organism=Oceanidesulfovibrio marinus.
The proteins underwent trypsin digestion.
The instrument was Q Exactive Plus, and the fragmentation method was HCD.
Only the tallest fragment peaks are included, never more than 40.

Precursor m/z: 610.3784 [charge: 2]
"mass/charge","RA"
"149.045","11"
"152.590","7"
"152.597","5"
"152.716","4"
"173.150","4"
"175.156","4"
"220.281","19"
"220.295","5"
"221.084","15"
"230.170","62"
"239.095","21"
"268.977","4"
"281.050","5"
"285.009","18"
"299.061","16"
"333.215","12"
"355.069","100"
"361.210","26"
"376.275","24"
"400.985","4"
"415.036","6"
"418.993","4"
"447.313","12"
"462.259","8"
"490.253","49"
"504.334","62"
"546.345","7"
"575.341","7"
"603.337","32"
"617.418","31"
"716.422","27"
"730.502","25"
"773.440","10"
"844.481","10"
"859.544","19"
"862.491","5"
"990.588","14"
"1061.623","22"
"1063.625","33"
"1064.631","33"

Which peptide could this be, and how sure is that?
{"[TMT6plex]-MELLGAK[TMT6plex]": 0.99}

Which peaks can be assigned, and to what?
y1 376.28
y2 447.31
y3 504.33
y4 617.42
y5 730.50
y6 859.54
b1 361.21
b2 490.25
b3 603.34
b4 716.42
b5 773.44
b6 844.48
a1 333.22
a2 462.26
a3 575.34
cleaved tag 230.17

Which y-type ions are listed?
y1, y2, y3, y4, y5 and y6.

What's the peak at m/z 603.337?
The ion observed at m/z 603.337 is b3. It represents the first 3 residues (MEL), charge 1+.

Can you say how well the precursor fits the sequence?
With a calculated m/z of 610.3779, the error comes to +0.9 ppm.